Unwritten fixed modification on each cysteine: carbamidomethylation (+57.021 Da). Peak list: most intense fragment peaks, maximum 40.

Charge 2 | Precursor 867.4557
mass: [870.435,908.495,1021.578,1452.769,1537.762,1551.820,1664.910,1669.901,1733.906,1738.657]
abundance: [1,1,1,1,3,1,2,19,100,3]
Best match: FGRYSALIIGM[Oxidation]AYGAK (60%)
Peak identities: 908.495 = b8+; 1021.578 = b9+; 1452.769 = b14-CH4SO+; 1733.906 = prec+

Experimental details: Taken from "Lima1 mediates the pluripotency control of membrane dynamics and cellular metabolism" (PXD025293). The biological source of the sample is Mus musculus. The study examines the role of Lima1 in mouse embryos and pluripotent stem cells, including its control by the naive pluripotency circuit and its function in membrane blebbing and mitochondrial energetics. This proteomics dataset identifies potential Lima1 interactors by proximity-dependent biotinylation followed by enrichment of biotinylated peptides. Sample conditions: treatment: proximity-dependent biotinylation of Lima1 interactors; extract: anti-biotin antibody enrichment of biotinylated peptides. Peptides were generated by digestion with trypsin. What were the spectra measured on? timsTOF Pro. Multiply charged fragments may be listed at their singly charged m/z, since the data were charge-deconvoluted.